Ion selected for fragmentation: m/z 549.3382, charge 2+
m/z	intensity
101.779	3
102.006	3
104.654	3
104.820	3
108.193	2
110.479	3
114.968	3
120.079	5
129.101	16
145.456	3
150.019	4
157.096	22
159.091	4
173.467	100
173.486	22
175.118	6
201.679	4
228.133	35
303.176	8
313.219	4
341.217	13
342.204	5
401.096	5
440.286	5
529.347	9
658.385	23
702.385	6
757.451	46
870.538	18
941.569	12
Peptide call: [Carbamyl]-LAIVEILQR
Confidence: good, 85%
Formula: C49H88N14O14
Calculated mass: 1096.6604 Da
Matched intensity: 55%
Cleavages seen: 7 of 8
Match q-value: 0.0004
Stretches of unproven order: none
Assignments:
757.45,y6
228.13,b2
658.39,y5
157.10,b1
870.54,y7
129.10,a1
341.22,b3
941.57,y8
529.35,y4
303.18,y2
175.12,y1
440.29,b4
313.22,a3

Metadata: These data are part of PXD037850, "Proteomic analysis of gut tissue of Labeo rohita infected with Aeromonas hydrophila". The sample material stems from Labeo rohita. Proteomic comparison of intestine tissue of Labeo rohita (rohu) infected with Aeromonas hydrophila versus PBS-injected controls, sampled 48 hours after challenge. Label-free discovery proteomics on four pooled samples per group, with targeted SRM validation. Sample details: material: intestine tissue; treatment: vehicle (PBS injection); time: 48 hours post infection. Protein cleavage by trypsin. Tandem mass spectra were obtained on Orbitrap Fusion by means of HCD fragmentation.